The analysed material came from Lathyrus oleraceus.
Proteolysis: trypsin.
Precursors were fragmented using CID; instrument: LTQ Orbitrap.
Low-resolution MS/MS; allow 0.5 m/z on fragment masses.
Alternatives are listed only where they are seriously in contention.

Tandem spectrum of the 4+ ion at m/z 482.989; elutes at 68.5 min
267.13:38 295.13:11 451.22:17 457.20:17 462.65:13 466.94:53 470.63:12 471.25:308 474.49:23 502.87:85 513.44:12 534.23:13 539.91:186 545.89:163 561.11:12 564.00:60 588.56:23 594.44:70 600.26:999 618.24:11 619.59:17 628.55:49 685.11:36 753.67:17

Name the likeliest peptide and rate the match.
MYEHIETYKLNGQFR
Confidence: near certain, 99%

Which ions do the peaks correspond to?
y9++ = 564.00, y10++ = 628.55, y11++ = 685.11, y12+++ = 502.87, y13+++ = 545.89, y14+++ = 600.26, y13-H2O+++ = 539.91, a2 = 267.13